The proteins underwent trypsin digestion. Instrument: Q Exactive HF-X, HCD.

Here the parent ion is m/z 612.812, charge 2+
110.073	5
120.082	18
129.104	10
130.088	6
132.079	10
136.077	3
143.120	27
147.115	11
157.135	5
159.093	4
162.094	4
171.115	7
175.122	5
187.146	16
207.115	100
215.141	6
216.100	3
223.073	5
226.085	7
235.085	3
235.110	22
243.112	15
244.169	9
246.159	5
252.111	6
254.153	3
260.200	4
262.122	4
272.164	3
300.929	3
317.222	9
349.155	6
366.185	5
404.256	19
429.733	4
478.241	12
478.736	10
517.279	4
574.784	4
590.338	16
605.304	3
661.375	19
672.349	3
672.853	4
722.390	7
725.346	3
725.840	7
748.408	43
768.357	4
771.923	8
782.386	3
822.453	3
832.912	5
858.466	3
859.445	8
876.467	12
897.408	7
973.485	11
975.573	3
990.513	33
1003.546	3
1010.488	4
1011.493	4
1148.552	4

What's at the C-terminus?
K, lysine.

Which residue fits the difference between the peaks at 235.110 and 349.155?
The spacing of 114.045 matches asparagine (N), whose residue mass is 114.043.

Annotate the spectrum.
120.08 = imm. F, 129.10 = y1-H2O, 130.09 = y1-NH3, 147.12 = y1, 159.09 = imm. W, 207.12 = a2, 216.10 = int(QS), 235.11 = b2, 243.11 = int(NQ), 260.20 = y2, 262.12 = int(FN), 317.22 = y3, 349.16 = b3, 404.26 = y4, 429.73 = y8-H2O++, 590.34 = y5, 661.38 = y6, 748.41 = y7, 859.45 = y8-NH3, 876.47 = y8, 973.49 = y9-NH3, 990.51 = y9

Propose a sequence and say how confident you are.
SFNQSAWSGLK (near certain)
Likely also present: GITINTSHIEYETEAR (3+), giving 171.12 = b2, 175.12 = y1, 246.16 = y2, 272.16 = b3, 768.36 = y6, 897.41 = y7, 1010.49 = y8